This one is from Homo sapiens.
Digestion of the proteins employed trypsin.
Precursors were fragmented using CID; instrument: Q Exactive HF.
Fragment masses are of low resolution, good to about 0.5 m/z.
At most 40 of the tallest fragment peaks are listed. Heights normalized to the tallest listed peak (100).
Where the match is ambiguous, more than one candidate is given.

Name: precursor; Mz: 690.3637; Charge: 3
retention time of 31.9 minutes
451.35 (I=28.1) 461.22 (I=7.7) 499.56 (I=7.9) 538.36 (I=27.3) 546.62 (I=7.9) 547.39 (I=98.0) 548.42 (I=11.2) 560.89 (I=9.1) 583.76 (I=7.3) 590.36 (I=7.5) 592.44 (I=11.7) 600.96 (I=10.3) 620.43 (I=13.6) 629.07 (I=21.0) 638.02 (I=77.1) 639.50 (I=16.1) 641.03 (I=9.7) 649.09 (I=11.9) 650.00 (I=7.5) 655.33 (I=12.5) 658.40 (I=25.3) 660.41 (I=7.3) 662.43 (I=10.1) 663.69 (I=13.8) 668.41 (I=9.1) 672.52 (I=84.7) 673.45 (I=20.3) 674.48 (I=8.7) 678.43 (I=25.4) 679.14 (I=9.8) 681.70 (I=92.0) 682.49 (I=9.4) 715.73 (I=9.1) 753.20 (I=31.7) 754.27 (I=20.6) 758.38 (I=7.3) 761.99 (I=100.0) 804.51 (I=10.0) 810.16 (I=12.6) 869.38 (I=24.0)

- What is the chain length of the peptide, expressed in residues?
  13 residues in total.

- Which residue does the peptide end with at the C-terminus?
  That is lysine (K).

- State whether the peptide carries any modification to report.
  Yes. Present: a TMTpro tag on K2 and a TMTpro tag on K13.

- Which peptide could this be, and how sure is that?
  NK(+304.21)PQENGQDDTSK(+304.21)
Estimated confidence: 99%
Other candidates: -

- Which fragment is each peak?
  761.99 [y11^2], 547.39 [b2], 451.35 [y1], 538.36 [y2], 658.40 [b9^2], 869.38 [y5], 639.50 [y3], 810.16 [b12^2], 548.42 [b2 M+1], 600.96 [b8^2]

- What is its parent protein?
  Polycomb group RING finger protein 5 (PCGF5, Q86SE9), residues 101 to 113.

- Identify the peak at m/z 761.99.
  m/z 761.99 = y11^2; the last 11 residues (PQENGQDDTSK), charge 2+.

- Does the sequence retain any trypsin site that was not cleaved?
  The peptide contains none.